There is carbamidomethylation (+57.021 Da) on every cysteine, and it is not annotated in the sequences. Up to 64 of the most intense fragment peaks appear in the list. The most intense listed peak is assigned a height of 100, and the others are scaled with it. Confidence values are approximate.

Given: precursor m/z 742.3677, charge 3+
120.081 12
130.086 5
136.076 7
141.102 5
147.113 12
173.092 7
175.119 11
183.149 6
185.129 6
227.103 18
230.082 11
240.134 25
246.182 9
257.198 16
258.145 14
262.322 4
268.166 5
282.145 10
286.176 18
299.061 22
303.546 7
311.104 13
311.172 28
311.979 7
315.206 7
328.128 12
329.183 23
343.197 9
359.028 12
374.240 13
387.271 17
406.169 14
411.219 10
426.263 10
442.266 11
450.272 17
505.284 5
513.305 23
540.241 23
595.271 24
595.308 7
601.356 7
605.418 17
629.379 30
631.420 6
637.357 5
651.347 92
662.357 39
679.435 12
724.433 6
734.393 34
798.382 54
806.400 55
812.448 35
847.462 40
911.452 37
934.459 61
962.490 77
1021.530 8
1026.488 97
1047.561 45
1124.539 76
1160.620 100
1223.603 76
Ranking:
- GVTALAPEAQNFDLM[Oxidation]YNQVK [secure, 99%]
Modified residues: oxidation on M15
Theoretical neutral mass: 2224.0834 Da
Precursor mass error: -1.0 ppm
Share of listed intensity explained: 42%
Backbone bonds with an ion: 10 of 19
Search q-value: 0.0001
From protein: Phosphoribulokinase, chloroplastic (PRKA, P19824)
Residues: 102-121
Neutral mass: 2224.081 Da
Order not shown by the fragments: G1-T3, P7-F12, D13-L14, Y16-N17
Ion assignments:
* 1026.488 = y8
* 651.347 = y5
* 962.490 = y8-CH4SO
* 1223.603 = y10-CH4SO
* 798.382 = y6
* 311.172 = b4-H2O
* 240.134 = b3-H2O
* 513.305 = b6
* 329.183 = b4
* 540.241 = internal PEAQN
* 286.176 = internal TAL
* 258.145 = b3
* 406.169 = internal YNQ
* 374.240 = y3
* 120.081 = immonium F
* 147.113 = y1
* 442.266 = b5
* 246.182 = y2
* 136.076 = immonium Y
* 130.086 = y1-NH3
* 268.166 = internal TAL-H2O

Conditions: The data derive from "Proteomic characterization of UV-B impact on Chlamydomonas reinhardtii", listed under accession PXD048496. This sample is of Chlamydomonas reinhardtii origin. The sample: material: cells, membrane-enriched pellet; treatment: UV-B; time: 16 h; medium: High Salt Medium. Proteins were proteolysed with trypsin. For these measurements the instrument was Q Exactive HF.